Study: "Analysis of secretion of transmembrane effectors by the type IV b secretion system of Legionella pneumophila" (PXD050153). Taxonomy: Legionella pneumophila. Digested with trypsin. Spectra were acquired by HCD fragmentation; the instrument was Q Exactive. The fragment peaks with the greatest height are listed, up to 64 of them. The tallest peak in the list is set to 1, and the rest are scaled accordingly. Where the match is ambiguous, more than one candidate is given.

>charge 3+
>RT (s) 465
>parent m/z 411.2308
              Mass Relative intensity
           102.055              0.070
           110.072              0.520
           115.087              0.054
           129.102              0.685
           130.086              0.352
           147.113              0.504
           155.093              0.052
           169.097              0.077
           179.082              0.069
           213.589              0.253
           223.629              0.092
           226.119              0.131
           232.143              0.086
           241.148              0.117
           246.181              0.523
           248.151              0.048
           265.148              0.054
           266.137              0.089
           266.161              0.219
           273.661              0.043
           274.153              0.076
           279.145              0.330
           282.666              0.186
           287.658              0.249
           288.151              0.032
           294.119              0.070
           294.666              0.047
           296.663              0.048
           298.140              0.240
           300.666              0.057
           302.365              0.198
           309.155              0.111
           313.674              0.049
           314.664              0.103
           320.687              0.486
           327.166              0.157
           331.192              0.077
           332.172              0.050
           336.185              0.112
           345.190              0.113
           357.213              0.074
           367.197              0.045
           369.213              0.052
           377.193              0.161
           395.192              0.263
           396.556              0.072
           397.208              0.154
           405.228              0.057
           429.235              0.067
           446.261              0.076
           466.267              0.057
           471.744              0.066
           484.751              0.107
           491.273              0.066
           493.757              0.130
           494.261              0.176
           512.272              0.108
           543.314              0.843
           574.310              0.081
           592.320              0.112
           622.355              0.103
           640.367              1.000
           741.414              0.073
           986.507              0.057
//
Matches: {"HKPQTPPAEVK": "secure, 99%"}
Chemical formula: C55H90N16O16; Error: -1.2 ppm; Bonds covered: 8 of 10; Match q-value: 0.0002; Neutral mass: 1230.671 Da; Order not fixed by the main ion series: H1-K2, P3-Q4
Fragment assignments: 147.113 is y1 +K | 246.181 is y2 +V | 446.261 is y4 +AE | 543.314 is y5 +P | 640.367 is y6 +P | 320.687 is y6++ | 741.414 is y7 +T | 266.161 is b2 +HK | 491.273 is b4 +PQ | 592.320 is b5 +T | 296.663 is b5++ | 345.190 is b6++ +P | 429.235 is b8++ +PA | 986.507 is b9 +E | 493.757 is b9++ | 129.102 is y1-H2O | 130.086 is y1-NH3 | 357.213 is y3-H2O | 622.355 is y6-H2O | 248.151 is b2-H2O | 574.310 is b5-H2O | 287.658 is b5-H2O++ | 288.151 is b5-NH3++ | 336.185 is b6-H2O++ | 484.751 is b9-H2O++ | 405.228 is precursor-H2O+++ | 169.097 is int. PA | 226.119 is int. PQ | 298.140 is int. PAE | 309.155 is int. PQT-H2O | 327.166 is int. PQT | 367.197 is int. TPPA | 395.192 is int. PPAE | 397.208 is int. PAEV | 494.261 is int. PPAEV | 102.055 is immonium E | 110.072 is immonium H